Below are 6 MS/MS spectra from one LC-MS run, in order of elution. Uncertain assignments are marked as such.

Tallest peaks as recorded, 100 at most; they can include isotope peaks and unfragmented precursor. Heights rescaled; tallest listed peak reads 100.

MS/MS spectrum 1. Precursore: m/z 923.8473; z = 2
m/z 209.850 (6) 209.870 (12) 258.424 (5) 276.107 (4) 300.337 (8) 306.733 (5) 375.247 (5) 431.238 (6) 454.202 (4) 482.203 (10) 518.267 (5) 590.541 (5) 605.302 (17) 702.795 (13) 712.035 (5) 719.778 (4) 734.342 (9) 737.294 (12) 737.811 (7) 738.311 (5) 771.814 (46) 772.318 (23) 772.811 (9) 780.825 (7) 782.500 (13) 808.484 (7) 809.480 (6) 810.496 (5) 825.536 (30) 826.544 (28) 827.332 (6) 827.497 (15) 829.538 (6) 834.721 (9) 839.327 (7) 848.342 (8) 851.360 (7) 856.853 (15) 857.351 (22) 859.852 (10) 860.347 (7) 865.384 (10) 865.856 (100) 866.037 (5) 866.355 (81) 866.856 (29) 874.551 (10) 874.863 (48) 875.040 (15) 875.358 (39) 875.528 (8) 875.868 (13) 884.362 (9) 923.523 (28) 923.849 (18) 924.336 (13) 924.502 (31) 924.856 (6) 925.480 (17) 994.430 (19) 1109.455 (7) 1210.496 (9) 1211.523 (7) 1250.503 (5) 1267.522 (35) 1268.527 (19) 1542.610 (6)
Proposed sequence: STSS[Phospho]HGTDEMESSSYR[Label:13C(6)] (confidence 0.55); or STS[Phospho]SHGTDEMESSSYR[Label:13C(6)] (confidence 0.25); or S[Phospho]TSSHGTDEMESSSYR[Label:13C(6)] (confidence 0.15)
Peak assignments for the leading candidate:
431.238,y3+
518.267,y4+
605.302,y5+
734.342,y6+
865.384,y7+
994.430,y8+
1109.455,y9+
1210.496,y10+
1267.522,y11+
702.795,y12++
1250.503,y11-NH3+
780.825,y14-H3PO4++
482.203,b5-H3PO4+
874.863,precursor-H3PO4++
923.849,precursor++
875.358,precursor-H3PO4++ isotope
1268.527,y11+ isotope

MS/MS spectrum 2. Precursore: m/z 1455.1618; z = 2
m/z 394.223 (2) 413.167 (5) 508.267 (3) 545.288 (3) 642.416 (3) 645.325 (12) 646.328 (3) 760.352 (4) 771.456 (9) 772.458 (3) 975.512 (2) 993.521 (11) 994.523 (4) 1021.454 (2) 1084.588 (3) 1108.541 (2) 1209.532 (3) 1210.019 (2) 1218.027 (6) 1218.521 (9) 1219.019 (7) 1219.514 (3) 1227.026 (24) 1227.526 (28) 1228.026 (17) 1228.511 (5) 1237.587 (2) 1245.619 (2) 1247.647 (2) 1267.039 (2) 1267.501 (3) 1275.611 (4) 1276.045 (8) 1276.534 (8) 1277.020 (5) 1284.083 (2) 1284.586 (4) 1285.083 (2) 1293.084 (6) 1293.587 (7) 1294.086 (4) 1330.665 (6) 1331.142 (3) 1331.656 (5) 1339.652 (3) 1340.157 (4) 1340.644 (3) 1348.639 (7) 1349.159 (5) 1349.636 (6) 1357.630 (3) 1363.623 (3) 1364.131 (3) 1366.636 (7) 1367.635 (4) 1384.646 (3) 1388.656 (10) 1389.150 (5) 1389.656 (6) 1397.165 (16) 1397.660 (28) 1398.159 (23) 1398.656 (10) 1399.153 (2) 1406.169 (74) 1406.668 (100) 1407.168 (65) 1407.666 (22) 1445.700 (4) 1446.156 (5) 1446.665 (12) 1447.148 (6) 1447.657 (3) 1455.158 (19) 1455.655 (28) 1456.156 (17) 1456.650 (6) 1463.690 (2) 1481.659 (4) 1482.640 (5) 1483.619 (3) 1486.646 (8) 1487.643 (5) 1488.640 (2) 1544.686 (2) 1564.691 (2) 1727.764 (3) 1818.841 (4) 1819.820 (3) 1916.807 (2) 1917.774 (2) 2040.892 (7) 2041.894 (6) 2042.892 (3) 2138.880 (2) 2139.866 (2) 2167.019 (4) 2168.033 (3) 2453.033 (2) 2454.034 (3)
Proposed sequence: LLK[Label:2H(4)]PGEEPSEYT[Phospho]DEEDTK[Label:2H(4)]DHNK[Label:2H(4)]QD (confidence 0.99)
Peak assignments:
394.223,y3+
508.267,y4+
645.325,y5+
760.352,y6+
993.521,y8+
1108.541,y9+
1237.587,y10+
1366.636,y11+
1481.659,y12+
2138.880,y17+
642.416,b6+
771.456,b7+
1084.588,b10+
1247.647,b11+
1916.807,b16+
1388.656,b23++
975.512,y8-H2O+
1348.639,y11-H2O+
1564.691,y13-H3PO4+
1727.764,y14-H3PO4+
2040.892,y17-H3PO4+
2453.033,y21-H3PO4+
1227.026,y21-H3PO4++
1267.501,y21-NH3++
1293.084,y22-H3PO4++
1330.665,b12-H3PO4+
1445.700,b13-H3PO4+
1818.841,b16-H3PO4+
2167.019,b19-H3PO4+
1275.611,b22-H3PO4++
1339.652,b23-H3PO4++
1406.169,precursor-H3PO4++
1446.156,precursor-H2O++
1446.665,precursor-NH3++
1455.158,precursor++
413.167,PGEE internal
646.328,y5+ isotope
772.458,b7+ isotope
994.523,y8+ isotope
1227.526,y21-H3PO4++ isotope
1228.026,y21-H3PO4++ 2nd isotope
1293.587,y22-H3PO4++ isotope
1294.086,y22-H3PO4++ 2nd isotope
1340.157,b23-H3PO4++ isotope
1349.636,y11-H2O+ isotope
1367.635,y11+ isotope
1389.150,b23++ isotope
1389.656,b23++ 2nd isotope
1406.668,precursor-H3PO4++ isotope
1407.168,precursor-H3PO4++ 2nd isotope
1407.666,precursor-H3PO4++ 3rd isotope
1455.655,precursor++ isotope
1456.156,precursor++ 2nd isotope
1456.650,precursor++ 3rd isotope
2041.894,y17-H3PO4+ isotope
2042.892,y17-H3PO4+ 2nd isotope
2139.866,y17+ isotope
2168.033,b19-H3PO4+ isotope
2454.034,y21-H3PO4+ isotope

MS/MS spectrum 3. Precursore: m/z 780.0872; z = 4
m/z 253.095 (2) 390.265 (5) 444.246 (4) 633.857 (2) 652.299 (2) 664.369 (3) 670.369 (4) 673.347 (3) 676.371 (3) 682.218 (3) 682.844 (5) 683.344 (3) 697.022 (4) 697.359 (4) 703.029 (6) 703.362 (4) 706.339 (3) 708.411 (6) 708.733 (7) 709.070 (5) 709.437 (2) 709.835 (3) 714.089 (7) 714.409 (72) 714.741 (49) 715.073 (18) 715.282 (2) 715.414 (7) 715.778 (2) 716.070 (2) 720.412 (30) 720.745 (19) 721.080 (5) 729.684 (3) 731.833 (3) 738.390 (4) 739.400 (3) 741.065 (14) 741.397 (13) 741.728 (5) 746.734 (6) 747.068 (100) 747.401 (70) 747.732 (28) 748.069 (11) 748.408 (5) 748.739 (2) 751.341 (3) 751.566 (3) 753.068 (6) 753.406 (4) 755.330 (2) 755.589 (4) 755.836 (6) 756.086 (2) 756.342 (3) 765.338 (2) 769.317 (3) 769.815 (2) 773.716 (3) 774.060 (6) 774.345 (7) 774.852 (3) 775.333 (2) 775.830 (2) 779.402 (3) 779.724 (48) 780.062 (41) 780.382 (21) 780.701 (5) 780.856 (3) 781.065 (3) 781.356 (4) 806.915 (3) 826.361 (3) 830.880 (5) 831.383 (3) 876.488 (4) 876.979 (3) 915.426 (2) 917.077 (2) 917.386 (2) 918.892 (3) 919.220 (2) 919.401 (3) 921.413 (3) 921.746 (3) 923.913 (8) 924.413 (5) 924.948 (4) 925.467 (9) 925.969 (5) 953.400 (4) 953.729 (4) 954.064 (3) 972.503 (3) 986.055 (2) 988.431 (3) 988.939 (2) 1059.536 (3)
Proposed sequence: WAHDK[Label:2H(4)]FS[Phospho]GEEGEIEDDESGTENR[Label:13C(6)]EEK[Label:2H(4)] (confidence 0.90)
Peak assignments:
972.503,y8+
1059.536,y9+
652.299,y11++
774.345,y13++
830.880,y14++
923.913,y16++
988.431,y17++
765.338,y13-H2O++
915.426,b8-H3PO4+
755.589,precursor-H3PO4++++
755.836,precursor-H3PO4++++ isotope
756.086,precursor-H3PO4++++ 2nd isotope
756.342,precursor-H3PO4++++ 3rd isotope
774.852,y13++ isotope
831.383,y14++ isotope
924.413,y16++ isotope
988.939,y17++ isotope

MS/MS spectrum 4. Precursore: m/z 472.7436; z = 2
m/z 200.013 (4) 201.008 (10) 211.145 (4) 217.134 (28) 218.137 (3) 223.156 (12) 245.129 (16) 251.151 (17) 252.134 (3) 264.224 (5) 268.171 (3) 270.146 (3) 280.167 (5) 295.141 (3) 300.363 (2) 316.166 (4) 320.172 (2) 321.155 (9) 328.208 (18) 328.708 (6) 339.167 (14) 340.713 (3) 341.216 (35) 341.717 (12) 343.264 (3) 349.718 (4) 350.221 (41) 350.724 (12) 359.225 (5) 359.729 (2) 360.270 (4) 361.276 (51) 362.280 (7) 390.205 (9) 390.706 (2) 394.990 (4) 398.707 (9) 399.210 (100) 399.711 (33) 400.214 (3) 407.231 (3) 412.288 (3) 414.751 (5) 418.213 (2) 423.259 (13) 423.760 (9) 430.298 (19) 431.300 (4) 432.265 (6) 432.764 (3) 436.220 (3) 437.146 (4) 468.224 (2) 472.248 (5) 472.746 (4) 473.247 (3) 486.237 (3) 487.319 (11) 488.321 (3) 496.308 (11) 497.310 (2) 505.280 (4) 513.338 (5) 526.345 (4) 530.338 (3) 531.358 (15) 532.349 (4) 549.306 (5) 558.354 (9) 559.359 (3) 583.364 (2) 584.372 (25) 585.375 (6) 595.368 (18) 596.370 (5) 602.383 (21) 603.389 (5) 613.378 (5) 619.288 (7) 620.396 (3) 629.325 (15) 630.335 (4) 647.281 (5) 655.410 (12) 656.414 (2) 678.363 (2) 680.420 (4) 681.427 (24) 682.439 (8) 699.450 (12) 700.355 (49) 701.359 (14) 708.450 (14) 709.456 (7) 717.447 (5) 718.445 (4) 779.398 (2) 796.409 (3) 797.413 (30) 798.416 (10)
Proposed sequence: FPATS[Phospho]PLK[Label:2H(4)] (confidence 0.98)
Peak assignments:
264.224,y2+
361.276,y3+
629.325,y5+
700.355,y6+
797.413,y7+
399.210,y7++
245.129,b2+
316.166,b3+
343.264,y3-H2O+
430.298,y4-H3PO4+
602.383,y6-H3PO4+
779.398,y7-H2O+
350.221,y7-H3PO4++
390.205,y7-H2O++
486.237,b5-H3PO4+
217.134,a2+
472.746,precursor++
211.145,PL internal
252.134,PAT-H2O internal
270.146,PAT internal
437.146,PATS[Phospho] internal
647.281,PATS[Phospho]PL internal
218.137,a2+ isotope
350.724,y7-H3PO4++ isotope
362.280,y3+ isotope
390.706,y7-H2O++ isotope
399.711,y7++ isotope
400.214,y7++ 2nd isotope
431.300,y4-H3PO4+ isotope
473.247,precursor++ isotope
603.389,y6-H3PO4+ isotope
701.359,y6+ isotope
798.416,y7+ isotope

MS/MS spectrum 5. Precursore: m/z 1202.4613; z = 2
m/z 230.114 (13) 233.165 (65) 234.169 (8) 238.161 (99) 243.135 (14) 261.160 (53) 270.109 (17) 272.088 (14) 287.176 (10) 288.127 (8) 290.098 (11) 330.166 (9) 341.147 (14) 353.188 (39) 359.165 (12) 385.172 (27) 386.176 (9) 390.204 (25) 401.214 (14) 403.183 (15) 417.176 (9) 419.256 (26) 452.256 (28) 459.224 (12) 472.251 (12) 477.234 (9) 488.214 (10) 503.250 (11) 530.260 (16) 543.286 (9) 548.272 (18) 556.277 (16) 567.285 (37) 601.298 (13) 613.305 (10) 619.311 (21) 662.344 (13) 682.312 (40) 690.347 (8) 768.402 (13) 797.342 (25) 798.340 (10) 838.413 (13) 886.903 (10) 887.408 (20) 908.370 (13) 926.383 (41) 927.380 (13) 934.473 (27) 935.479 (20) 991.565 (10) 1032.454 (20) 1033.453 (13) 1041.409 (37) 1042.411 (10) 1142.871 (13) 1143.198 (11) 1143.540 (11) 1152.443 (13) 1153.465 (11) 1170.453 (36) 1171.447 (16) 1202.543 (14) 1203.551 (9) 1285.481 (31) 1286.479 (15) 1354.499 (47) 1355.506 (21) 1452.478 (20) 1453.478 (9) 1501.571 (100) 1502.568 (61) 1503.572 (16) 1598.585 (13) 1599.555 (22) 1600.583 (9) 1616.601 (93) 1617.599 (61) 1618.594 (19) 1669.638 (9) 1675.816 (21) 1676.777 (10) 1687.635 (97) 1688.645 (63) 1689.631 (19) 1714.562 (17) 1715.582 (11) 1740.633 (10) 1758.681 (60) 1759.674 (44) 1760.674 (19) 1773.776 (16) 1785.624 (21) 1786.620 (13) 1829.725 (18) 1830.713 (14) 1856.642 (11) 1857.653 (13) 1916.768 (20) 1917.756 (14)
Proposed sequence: FLESAAADFS[Phospho]DEDEDDDVDGR[Label:13C(6)] (confidence 0.99)
Peak assignments:
238.161,y2+
353.188,y3+
452.256,y4+
567.285,y5+
682.312,y6+
797.342,y7+
926.383,y8+
1041.409,y9+
1170.453,y10+
1285.481,y11+
1452.478,y12+
1599.555,y13+
1714.562,y14+
1785.624,y15+
1856.642,y16+
261.160,b2+
390.204,b3+
477.234,b4+
548.272,b5+
619.311,b6+
690.347,b7+
908.370,y8-H2O+
1152.443,y10-H2O+
1354.499,y12-H3PO4+
1501.571,y13-H3PO4+
1616.601,y14-H3PO4+
1687.635,y15-H3PO4+
1758.681,y16-H3PO4+
1829.725,y17-H3PO4+
459.224,b4-H2O+
530.260,b5-H2O+
601.298,b6-H2O+
233.165,a2+
1153.465,precursor-H3PO4++
230.114,SAA internal
243.135,LE internal
330.166,LES internal
234.169,a2+ isotope
798.340,y7+ isotope
927.380,y8+ isotope
1042.411,y9+ isotope
1171.447,y10+ isotope
1286.479,y11+ isotope
1355.506,y12-H3PO4+ isotope
1453.478,y12+ isotope
1502.568,y13-H3PO4+ isotope
1503.572,y13-H3PO4+ 2nd isotope
1617.599,y14-H3PO4+ isotope
1618.594,y14-H3PO4+ 2nd isotope
1688.645,y15-H3PO4+ isotope
1759.674,y16-H3PO4+ isotope
1760.674,y16-H3PO4+ 2nd isotope
1786.620,y15+ isotope
1830.713,y17-H3PO4+ isotope
1857.653,y16+ isotope

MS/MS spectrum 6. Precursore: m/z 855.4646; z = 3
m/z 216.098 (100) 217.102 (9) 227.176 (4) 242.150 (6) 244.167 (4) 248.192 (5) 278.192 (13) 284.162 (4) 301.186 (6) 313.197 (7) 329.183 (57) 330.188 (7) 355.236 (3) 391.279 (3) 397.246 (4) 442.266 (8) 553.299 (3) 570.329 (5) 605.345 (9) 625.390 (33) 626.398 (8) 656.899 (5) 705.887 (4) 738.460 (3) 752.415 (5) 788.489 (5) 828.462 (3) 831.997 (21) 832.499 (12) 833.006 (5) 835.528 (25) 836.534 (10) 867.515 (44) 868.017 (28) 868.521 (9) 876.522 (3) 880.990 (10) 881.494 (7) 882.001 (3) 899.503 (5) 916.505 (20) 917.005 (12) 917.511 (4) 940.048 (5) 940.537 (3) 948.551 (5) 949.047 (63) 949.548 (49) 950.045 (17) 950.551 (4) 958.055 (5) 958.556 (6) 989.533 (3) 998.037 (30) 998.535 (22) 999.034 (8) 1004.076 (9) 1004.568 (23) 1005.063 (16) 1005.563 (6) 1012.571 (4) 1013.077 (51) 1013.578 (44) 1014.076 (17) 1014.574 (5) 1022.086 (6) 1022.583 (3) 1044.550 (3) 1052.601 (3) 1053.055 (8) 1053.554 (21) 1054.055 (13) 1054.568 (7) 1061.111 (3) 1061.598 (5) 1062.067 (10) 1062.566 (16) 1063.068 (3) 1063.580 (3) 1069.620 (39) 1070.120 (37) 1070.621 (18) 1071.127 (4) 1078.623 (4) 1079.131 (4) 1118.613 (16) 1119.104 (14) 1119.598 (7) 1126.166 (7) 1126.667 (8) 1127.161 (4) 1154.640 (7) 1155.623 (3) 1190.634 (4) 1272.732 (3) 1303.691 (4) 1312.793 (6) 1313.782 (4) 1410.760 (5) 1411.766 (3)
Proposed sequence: TNILQYASTR[Label:13C(6)]PPTLS[Phospho]PIPHIPR[Label:13C(6)] (confidence 0.90); or TNILQYASTR[Label:13C(6)]PPT[Phospho]LSPIPHIPR[Label:13C(6)] (confidence 0.05)
Peak assignments for the leading candidate:
278.192,y2+
391.279,y3+
625.390,y5+
313.197,y5++
835.528,y7+
1410.760,y12+
705.887,y12++
880.990,y15++
916.505,y16++
998.037,y17++
1062.067,y18++
1118.613,y19++
216.098,b2+
329.183,b3+
442.266,b4+
570.329,b5+
1154.640,b10+
1312.793,y12-H3PO4+
656.899,y12-H3PO4++
788.489,y14-H3PO4++
828.462,y14-H2O++
831.997,y15-H3PO4++
867.515,y16-H3PO4++
949.047,y17-H3PO4++
1013.077,y18-H3PO4++
1053.055,y18-H2O++
1053.554,y18-NH3++
1069.620,y19-H3PO4++
1126.166,y20-H3PO4++
553.299,b5-NH3+
301.186,a3+
227.176,IL internal
242.150,LQ internal
355.236,ILQ internal
217.102,b2+ isotope
330.188,b3+ isotope
626.398,y5+ isotope
832.499,y15-H3PO4++ isotope
833.006,y15-H3PO4++ 2nd isotope
836.534,y7+ isotope
868.017,y16-H3PO4++ isotope
868.521,y16-H3PO4++ 2nd isotope
881.494,y15++ isotope
882.001,y15++ 2nd isotope
917.005,y16++ isotope
917.511,y16++ 2nd isotope
949.548,y17-H3PO4++ isotope
950.045,y17-H3PO4++ 2nd isotope
950.551,y17-H3PO4++ 3rd isotope
998.535,y17++ isotope
999.034,y17++ 2nd isotope
1013.578,y18-H3PO4++ isotope
1014.076,y18-H3PO4++ 2nd isotope
1014.574,y18-H3PO4++ 3rd isotope
1054.055,y18-NH3++ isotope
1062.566,y18++ isotope
1063.068,y18++ 2nd isotope
1070.120,y19-H3PO4++ isotope
1070.621,y19-H3PO4++ 2nd isotope
1071.127,y19-H3PO4++ 3rd isotope
1126.667,y20-H3PO4++ isotope
1127.161,y20-H3PO4++ 2nd isotope
1411.766,y12+ isotope

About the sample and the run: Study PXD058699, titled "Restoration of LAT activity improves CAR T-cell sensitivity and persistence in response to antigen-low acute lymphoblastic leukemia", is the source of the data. The biological source of the sample is Homo sapiens. Proteolysis was carried out with trypsin. How were the spectra acquired? On Q Exactive HF-X, using HCD.